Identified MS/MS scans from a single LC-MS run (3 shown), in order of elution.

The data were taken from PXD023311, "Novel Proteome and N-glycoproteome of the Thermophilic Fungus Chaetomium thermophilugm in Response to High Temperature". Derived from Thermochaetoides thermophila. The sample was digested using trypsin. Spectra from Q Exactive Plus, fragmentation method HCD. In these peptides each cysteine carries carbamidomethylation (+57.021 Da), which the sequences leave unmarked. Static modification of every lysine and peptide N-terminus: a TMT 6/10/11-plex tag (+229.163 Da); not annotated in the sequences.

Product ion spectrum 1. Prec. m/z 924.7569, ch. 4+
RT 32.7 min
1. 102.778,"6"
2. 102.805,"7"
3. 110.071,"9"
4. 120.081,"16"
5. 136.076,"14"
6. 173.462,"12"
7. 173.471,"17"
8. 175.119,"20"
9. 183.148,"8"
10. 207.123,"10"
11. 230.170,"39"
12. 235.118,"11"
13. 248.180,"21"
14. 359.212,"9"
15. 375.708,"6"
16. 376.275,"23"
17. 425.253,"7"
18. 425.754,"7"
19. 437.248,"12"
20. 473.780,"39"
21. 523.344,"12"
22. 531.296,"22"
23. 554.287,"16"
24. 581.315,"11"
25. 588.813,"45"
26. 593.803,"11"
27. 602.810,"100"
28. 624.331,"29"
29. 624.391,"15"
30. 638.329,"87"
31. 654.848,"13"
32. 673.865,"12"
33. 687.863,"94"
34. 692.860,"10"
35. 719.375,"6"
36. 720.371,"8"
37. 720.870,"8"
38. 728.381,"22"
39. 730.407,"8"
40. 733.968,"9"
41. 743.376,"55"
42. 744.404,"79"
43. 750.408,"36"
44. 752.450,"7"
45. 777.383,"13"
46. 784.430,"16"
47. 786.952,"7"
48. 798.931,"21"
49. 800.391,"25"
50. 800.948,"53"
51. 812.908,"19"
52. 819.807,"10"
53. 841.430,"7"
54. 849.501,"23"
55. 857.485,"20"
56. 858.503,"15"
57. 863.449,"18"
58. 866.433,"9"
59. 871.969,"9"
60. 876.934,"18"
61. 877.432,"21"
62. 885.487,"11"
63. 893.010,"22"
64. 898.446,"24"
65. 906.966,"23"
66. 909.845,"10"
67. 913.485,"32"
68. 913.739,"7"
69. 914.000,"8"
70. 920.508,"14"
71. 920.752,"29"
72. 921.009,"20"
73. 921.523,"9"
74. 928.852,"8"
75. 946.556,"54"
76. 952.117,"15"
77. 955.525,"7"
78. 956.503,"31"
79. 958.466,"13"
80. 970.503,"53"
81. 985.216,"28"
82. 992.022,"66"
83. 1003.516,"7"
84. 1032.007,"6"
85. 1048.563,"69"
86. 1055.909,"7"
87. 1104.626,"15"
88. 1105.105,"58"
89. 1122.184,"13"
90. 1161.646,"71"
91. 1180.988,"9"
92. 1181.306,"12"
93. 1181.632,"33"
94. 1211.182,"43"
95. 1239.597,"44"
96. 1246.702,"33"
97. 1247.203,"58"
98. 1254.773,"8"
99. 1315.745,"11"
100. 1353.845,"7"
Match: EATPDGLGPHAVLLLAVSEKPFQ(+0.98)QATEYVR
P(correct): 85%
Could also be: EATPDGLGPHAVLLLAVSEKPFQQ(+0.98)ATEYVR (10%)
Localization is not certain.
Organism: Chaetomium thermophilum
Stretches of unproven order: A2-T3, P4-D5, P9-H10, P21-Q23, Q24-E27, Y28-V29
What each peak is, assuming the first: imm. H = 110.071, imm. F = 120.081, imm. Y = 136.076, y1+ = 175.119, int PH-CO = 207.123, whole tag = 230.170, int PH = 235.118, b1+ = 359.212, y3+ = 437.248, b3+ = 531.296, b10-H2O++ = 593.803, b10++ = 602.810, b11++ = 638.329, b12++ = 687.863, y6-H2O+ = 720.371, b5+ = 743.376, b13++ = 744.404, y11++ = 798.931, b6+ = 800.391, b14++ = 800.948, b20+++ = 819.807, b15++ = 857.485, y12++ = 863.449, y7+ = 866.433, a7+ = 885.487, b16++ = 893.010, y13++ = 906.966, b7+ = 913.485, y14++ = 956.503, b8+ = 970.503, y25+++ = 985.216, y15++ = 992.022, y16++ = 1048.563, y27+++ = 1055.909, y17++ = 1105.105, y18++ = 1161.646, y19++ = 1211.182, y10+ = 1239.597, y20++ = 1246.702, y20++ M+1 = 1247.203

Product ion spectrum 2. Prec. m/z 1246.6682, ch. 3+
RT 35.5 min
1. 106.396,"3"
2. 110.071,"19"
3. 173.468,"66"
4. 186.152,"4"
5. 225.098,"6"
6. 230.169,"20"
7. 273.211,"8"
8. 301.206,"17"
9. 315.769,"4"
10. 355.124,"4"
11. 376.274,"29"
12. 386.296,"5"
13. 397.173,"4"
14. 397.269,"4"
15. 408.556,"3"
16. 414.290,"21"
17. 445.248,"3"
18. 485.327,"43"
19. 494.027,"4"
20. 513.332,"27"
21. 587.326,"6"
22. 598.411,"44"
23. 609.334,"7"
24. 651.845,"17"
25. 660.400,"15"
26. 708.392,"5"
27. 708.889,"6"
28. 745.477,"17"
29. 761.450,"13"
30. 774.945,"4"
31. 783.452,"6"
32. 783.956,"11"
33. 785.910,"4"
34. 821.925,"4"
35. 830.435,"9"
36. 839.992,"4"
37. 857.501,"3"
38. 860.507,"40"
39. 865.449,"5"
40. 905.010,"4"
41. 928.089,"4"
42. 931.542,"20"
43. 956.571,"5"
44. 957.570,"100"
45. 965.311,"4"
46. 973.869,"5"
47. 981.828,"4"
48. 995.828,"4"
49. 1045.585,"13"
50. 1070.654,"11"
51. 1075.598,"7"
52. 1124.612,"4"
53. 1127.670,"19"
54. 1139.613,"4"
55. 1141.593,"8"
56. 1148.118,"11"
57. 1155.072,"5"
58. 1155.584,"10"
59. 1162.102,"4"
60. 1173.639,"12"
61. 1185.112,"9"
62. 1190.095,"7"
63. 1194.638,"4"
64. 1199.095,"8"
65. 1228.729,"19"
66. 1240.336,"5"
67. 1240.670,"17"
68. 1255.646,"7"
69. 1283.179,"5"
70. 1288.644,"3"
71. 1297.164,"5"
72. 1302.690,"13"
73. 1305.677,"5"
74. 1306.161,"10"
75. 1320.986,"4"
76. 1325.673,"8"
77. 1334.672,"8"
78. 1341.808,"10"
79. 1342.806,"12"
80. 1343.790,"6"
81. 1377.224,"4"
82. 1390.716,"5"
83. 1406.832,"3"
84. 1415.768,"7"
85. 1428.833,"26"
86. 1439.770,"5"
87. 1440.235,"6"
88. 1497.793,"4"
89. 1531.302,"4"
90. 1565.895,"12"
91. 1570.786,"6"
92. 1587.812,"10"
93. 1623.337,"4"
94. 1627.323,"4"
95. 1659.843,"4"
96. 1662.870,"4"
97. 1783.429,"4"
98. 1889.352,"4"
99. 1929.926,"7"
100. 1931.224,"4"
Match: AIAIFDANQELGDAAAEELHSLTGLPVTFHK picked at isotope +1
P(correct): 99%
Could also be: none close
Organism: Chaetomium thermophilum
Stretches of unproven order: G12-D13, A14-E18, P26-V27
What each peak is: imm. H = 110.071, int HS = 225.098, whole tag = 230.169, a1+ = 273.211, b1+ = 301.206, y1+ = 376.274, a2+ = 386.296, b2+ = 414.290, b3+ = 485.327, y2+ = 513.332, b4+ = 598.411, y3+ = 660.400, b5+ = 745.477, y4+ = 761.450, y12-NH3++ = 774.945, y12++ = 783.452, y12++ M+1 = 783.956, y13++ = 839.992, b6+ = 860.507, b7+ = 931.542, y6+ = 957.570, b8+ = 1045.585, y7+ = 1070.654, y18++ = 1075.598, y8+ = 1127.670, b20++ = 1155.072, b20++ M+1 = 1155.584, b9+ = 1173.639, b21-NH3++ = 1190.095, y9+ = 1228.729, prec-H2O+++ = 1240.336, prec-H2O+++ M+1 = 1240.670, b10+ = 1302.690, y10+ = 1341.808, y10+ M+1 = 1342.806, b25++ = 1390.716, b11+ = 1415.768, y11+ = 1428.833, y12+ = 1565.895, b13-NH3+ = 1570.786, b13+ = 1587.812

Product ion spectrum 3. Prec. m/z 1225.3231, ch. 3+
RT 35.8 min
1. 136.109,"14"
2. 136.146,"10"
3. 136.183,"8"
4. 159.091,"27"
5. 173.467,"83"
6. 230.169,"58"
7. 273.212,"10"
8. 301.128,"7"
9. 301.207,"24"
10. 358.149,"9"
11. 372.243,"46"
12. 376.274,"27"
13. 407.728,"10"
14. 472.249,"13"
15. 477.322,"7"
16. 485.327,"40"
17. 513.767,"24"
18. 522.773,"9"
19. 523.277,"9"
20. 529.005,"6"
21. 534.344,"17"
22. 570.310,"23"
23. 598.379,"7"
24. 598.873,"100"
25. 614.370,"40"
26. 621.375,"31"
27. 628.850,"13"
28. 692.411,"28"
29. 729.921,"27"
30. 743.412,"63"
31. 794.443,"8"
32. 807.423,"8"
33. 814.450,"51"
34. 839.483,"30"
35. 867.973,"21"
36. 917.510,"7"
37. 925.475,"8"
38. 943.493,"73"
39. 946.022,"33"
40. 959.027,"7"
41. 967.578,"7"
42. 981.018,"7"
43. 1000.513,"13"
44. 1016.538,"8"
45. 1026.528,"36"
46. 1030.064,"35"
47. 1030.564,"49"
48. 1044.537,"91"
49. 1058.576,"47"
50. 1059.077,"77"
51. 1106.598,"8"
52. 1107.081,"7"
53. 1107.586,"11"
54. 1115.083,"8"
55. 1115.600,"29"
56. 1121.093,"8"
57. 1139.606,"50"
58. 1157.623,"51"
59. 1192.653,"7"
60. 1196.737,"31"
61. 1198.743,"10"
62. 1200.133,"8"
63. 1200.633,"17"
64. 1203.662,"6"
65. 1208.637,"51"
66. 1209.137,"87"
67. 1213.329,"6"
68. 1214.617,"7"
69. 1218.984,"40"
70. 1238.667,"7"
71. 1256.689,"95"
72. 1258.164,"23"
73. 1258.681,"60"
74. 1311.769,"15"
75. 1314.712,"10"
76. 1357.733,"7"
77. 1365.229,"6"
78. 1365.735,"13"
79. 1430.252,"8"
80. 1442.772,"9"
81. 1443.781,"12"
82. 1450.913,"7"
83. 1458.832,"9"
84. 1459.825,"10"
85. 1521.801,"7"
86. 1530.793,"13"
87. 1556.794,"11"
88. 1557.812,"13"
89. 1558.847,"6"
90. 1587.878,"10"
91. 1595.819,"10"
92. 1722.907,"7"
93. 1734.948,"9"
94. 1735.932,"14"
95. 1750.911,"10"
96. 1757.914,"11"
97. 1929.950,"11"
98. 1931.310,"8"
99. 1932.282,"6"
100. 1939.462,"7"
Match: AAIEEAETIVWNGPAGVFEFDKFASGTK picked at isotope +2
P(correct): 99%
Could also be: none close
Organism: Chaetomium thermophilum
Stretches of unproven order: P14-A15
What each peak is: imm. W = 159.091, whole tag = 230.169, a1+ = 273.212, int WN = 301.128, b1+ = 301.207, int WNG = 358.149, b2+ = 372.243, y1+ = 376.274, y2+ = 477.322, b3+ = 485.327, y3+ = 534.344, y7++ = 598.873, b4+ = 614.370, y4+ = 621.375, y5+ = 692.411, y9++ = 729.921, b5+ = 743.412, y10++ = 794.443, b6+ = 814.450, y6+ = 839.483, y11++ = 867.973, y12++ = 917.510, b7-H2O+ = 925.475, b7+ = 943.493, y13++ = 946.022, a8+ = 1016.538, b8-H2O+ = 1026.528, y15++ = 1030.064, y15++ M+1 = 1030.564, b8+ = 1044.537, y16++ = 1058.576, y16++ M+1 = 1059.077, y17-H2O++ = 1106.598, y17-NH3++ = 1107.081, y17-NH3++ M+1 = 1107.586, y17++ = 1115.600, b9-H2O+ = 1139.606, b9+ = 1157.623, y7+ = 1196.737, y18-NH3++ = 1200.133, y18-NH3++ M+1 = 1200.633, y18++ = 1208.637, y18++ M+1 = 1209.137, prec-NH3+++ = 1218.984, b10+ = 1256.689, y19++ = 1258.164, y8+ = 1311.769, y20++ = 1314.712, y21++ = 1365.229, y21++ M+1 = 1365.735, b11+ = 1442.772, b11+ M+1 = 1443.781, y9+ = 1458.832, y9+ M+1 = 1459.825, y10+ = 1587.878, b13-H2O+ = 1595.819, y11+ = 1734.948